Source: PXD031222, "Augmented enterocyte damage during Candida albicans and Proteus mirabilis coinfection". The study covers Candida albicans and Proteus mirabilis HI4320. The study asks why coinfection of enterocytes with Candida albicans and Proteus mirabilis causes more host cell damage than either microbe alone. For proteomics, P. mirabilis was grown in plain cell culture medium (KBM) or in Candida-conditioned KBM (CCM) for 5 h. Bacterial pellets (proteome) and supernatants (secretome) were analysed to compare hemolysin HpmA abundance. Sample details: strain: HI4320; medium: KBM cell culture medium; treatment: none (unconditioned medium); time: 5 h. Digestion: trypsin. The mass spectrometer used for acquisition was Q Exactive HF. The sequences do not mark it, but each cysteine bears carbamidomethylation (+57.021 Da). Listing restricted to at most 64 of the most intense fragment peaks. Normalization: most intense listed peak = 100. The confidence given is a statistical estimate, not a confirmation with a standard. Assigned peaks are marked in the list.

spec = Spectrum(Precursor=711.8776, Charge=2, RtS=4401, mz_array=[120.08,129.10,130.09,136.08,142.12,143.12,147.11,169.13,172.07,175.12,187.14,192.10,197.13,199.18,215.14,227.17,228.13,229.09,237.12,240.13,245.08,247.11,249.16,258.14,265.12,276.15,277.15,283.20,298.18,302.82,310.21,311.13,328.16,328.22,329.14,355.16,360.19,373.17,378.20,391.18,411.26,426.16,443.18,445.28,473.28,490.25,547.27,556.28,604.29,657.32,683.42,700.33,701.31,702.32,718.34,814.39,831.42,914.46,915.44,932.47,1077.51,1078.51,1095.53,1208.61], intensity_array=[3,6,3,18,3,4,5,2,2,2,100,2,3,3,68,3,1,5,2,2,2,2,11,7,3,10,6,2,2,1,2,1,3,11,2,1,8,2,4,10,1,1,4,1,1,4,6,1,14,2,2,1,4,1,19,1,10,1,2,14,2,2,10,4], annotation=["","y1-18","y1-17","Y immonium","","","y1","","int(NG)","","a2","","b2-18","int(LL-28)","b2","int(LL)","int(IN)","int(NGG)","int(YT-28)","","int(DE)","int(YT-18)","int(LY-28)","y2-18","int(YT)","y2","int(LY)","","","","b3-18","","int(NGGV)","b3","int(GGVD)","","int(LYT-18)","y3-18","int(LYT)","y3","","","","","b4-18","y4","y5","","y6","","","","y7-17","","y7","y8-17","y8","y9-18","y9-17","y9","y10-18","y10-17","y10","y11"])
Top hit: TLLYTINGGVDEK
Chance of being right: 99%
Lower-ranked matches: none in contention
Modifications: none; Elemental formula: C63H103N15O22; Calculated monoisotopic mass: 1421.7402 Da; Mass error: +0.3 ppm; Bond coverage: 11 of 12; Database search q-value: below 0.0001; Species: Proteus mirabilis; Observed mass: 1421.741 Da; Order taken from the database: T1-L2